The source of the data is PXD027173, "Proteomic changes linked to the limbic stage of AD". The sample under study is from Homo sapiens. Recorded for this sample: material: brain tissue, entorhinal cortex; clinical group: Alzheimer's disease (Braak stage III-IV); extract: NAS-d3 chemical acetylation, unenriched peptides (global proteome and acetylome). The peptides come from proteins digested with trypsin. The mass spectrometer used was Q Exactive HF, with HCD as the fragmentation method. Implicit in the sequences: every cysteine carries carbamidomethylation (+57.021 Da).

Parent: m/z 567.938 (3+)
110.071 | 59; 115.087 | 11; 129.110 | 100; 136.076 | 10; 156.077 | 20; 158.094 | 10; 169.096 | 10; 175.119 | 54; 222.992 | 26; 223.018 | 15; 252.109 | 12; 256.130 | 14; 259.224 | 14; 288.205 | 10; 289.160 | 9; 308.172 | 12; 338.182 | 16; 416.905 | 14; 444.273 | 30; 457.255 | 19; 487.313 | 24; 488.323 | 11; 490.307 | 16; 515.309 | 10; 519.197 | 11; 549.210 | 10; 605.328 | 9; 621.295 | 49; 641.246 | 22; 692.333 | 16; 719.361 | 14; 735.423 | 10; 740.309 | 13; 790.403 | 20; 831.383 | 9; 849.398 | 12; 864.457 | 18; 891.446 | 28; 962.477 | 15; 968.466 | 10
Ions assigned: 175.119 (y1), 288.205 (y2), 490.307 (y4), 605.328 (y5), 719.361 (y6), 790.403 (y7), 891.446 (y8), 962.477 (y9), 252.109 (b2), 641.246 (b5), 740.309 (b6), 158.094 (y1-NH3), 110.071 (imm(H))
Putative peptide: HNCTQVATANDTTLR
Match probability: 0.99
Close rivals: -
Elemental formula: C67H112N24O26S; Backbone bonds with an ion: 10 of 14; Taxon: Homo sapiens; Neutral mass: 1700.792 Da; Termini: one end was not made by the enzyme